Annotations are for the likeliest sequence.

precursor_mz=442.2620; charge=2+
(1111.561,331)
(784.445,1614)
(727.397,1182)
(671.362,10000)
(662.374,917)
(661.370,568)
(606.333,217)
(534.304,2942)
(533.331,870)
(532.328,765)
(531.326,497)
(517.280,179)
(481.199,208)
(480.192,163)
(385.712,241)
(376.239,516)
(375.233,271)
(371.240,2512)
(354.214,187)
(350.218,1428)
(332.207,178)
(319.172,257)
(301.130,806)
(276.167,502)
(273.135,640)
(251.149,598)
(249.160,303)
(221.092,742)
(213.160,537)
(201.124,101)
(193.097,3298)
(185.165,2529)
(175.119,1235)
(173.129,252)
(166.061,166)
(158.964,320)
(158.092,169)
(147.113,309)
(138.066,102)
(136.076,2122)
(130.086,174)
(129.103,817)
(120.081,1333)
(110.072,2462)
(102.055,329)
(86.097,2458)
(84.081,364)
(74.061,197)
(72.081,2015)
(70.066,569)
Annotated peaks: 175.119 y1 +R, 371.240 y3 +PV, 534.304 y4 +Y, 671.362 y5 +H, 784.445 y6 +L, 213.160 b2 +VL, 350.218 b3 +H, 158.092 y1-17, 354.214 y3-17, 517.280 y4-17, 332.207 b3-18, 185.165 a2, 251.149 internal LH, 273.135 internal HY-28, 301.130 internal HY, 70.066 immonium P, 72.081 immonium V, 86.097 immonium L/I, 110.072 immonium H, 136.076 immonium Y
Likeliest peptide: VLHYPVR [0.99]
Share of listed intensity explained: 68%; Order not shown by the fragments: P5-V6

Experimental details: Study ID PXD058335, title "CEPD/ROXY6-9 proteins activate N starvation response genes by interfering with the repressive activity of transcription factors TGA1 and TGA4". The sample was taken from Arabidopsis thaliana. Conditions of this sample: strain: Col-0; material: root; treatment: biotin 150 µM, 1 h; extract: streptavidin pull-down of biotinylated proteins. enzyme=trypsin. Analysis was carried out on Q Exactive HF. The peak lists were processed by MaxQuant, which moves fragments of known charge to their 1+ m/z.